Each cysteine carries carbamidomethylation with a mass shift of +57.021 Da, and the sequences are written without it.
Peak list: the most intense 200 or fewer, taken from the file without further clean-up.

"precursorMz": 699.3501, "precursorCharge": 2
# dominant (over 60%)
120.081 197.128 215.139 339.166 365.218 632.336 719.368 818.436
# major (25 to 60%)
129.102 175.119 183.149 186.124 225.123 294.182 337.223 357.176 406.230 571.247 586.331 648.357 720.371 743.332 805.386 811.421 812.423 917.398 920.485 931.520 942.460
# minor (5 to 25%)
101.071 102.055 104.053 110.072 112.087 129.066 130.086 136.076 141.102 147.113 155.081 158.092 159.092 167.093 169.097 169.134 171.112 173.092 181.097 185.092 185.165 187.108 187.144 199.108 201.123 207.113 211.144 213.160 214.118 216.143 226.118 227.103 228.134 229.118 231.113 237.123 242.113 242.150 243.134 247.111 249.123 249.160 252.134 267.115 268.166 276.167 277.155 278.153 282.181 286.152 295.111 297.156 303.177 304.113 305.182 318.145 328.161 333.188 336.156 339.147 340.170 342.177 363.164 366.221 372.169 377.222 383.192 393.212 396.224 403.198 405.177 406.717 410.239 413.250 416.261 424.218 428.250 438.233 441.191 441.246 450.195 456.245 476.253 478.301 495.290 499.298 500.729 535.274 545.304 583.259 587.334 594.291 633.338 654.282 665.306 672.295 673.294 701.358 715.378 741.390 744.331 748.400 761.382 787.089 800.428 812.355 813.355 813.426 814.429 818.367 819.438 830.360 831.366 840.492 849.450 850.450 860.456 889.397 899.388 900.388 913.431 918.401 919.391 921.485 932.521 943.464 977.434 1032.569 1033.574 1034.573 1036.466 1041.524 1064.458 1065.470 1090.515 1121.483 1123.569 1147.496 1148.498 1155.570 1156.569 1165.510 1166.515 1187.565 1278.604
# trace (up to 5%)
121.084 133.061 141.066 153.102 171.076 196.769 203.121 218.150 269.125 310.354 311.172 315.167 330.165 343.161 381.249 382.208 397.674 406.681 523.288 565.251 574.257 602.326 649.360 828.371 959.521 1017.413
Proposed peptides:
1. ELNVMYIETSAK [99%]
Modifications: none
Monoisotopic mass: 1396.6908 Da
Precursor mass error: -3.7 ppm
Cleavages seen: 10 of 11
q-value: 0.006
Protein match: Ras-related protein Rab-41 (rab41, A0A8P4KTM5)
Protein positions: 150-161
Ions assigned: 339.166 (b3-H2O), 215.139 (a2), 942.460 (y8), 811.421 (y7), 812.423 (y7 isotope), 129.102 (y1-H2O), 406.230 (y4), 225.123 (b2-H2O), 357.176 (b3), 648.357 (y6), 943.464 (y8 isotope), 243.134 (b2), 438.233 (b4-H2O), 147.113 (y1), 136.076 (Imm-Y), 535.274 (y5), 305.182 (y3), 813.426 (y7 2nd isotope), 130.086 (y1-NH3), 102.055 (a1), 201.123 (y2-NH3), 456.245 (b4), 1155.570 (y10), 104.053 (Imm-M), 340.170 (b3-H2O isotope), 1041.524 (y9), 1156.569 (y10 isotope), 428.250 (a4), 814.429 (y7 3rd isotope), 216.143 (a2 isotope), 218.150 (y2), 649.360 (y6 isotope)

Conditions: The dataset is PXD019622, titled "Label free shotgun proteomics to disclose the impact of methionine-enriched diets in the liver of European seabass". Origin (species): Dicentrarchus labrax. European seabass juveniles were fed plant-based diets with four dietary methionine levels (0.77%, 1%, 1.36% and 1.66% w/w; 1% is the reference diet) for 85 days in triplicate tanks. Liver proteomes of three fish per tank (nine per diet) were compared by label-free shotgun proteomics to assess the hepatic response to methionine supplementation. Sample conditions: material: liver; time: 85 days of feeding. The peptides come from proteins digested with trypsin. Instrument | Q Exactive.